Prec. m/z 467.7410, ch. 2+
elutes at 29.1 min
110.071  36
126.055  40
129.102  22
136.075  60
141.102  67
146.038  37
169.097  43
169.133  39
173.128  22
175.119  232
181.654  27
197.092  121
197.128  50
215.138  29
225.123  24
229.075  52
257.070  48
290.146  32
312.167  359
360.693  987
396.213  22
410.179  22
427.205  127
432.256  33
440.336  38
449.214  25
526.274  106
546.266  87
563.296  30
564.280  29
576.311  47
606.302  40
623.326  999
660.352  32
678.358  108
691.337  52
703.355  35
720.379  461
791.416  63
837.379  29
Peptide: (ac)-TAPPVHDR
Chance of being right: 99%
Modified residues: acetylation on the N-terminus
Calculated mass: 933.4668 Da
Mass error: +0.7 ppm
Protein: Thioredoxin reductase (trxB, P9WHH1)
Measured neutral mass: 933.467 Da
Order not fixed by the main ion series: none
Explained peaks: immonium H (110.071), internal AP-CO (141.102), internal AP (169.097), internal PV-CO (169.133), y1 (175.119), b2-H2O (197.092), internal PV (197.128), y2 (290.146), y5++ (312.167), y6++ (360.693), y7++ (396.213), y3-NH3 (410.179), y3 (427.205), internal PVHD (449.214), y4 (526.274), internal PPVHD (546.266), y5-NH3 (606.302), y5 (623.326), y6-NH3 (703.355), y6 (720.379), y7 (791.416)

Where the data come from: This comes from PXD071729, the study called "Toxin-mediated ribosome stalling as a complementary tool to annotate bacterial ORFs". The biological source of the sample is Mycobacterium tuberculosis H37Rv. Proteins were proteolysed with trypsin. Source instrument: Orbitrap Eclipse.